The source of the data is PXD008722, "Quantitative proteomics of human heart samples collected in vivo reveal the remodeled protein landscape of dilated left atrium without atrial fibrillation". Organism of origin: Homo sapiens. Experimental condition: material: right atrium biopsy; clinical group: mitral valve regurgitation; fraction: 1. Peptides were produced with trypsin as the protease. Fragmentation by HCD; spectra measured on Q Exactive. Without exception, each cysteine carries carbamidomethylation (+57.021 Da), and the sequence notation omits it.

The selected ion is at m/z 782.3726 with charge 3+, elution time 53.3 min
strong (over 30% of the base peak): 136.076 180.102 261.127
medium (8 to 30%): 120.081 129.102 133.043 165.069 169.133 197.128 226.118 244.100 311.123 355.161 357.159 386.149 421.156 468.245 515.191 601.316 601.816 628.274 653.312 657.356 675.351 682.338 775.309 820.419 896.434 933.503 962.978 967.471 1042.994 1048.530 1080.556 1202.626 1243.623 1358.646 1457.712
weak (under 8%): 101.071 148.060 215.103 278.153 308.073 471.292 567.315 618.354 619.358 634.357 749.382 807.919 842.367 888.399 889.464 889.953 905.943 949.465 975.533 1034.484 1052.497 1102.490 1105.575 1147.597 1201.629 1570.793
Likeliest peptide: LM(ox)CPQEIVDYIADKKDVYE
Confidence in the match: 0.99
Not ruled out: none
PTMs: oxidation on M2
Precursor error: -0.3 ppm
Matched intensity: 51%
Bonds covered: 12 of 18
Protein: Acyl carrier protein, mitochondrial (NDUFAB1, O14561)
Protein positions: 138-156
Species: Homo sapiens
Stretches of unproven order: L1-M2, P4-E6, D13-K14, K15-V17
Annotation: 148.060 y1; 311.123 y2; 653.312 y5; 896.434 y7; 967.471 y8; 1080.556 y9; 1243.623 y10; 1358.646 y11; 1457.712 y12; 1570.793 y13; 962.978 y16 2+; 1042.994 y17 2+; 261.127 b2; 421.156 b3; 775.309 b6; 888.399 b7; 1102.490 b9; 949.465 y8-H2O; 905.943 y15-NH3 2+; 1034.484 y17-NH3 2+; 197.128 b2-CH4SO; 357.159 b3-CH4SO; 355.161 internal PQE; 386.149 internal CPQ; 468.245 internal PQEI; 471.292 internal KKDV; 515.191 internal CPQE; 567.315 internal PQEIV; 682.338 internal PQEIVD; 101.071 Q immonium; 133.043 C(cam) immonium; 136.076 Y immonium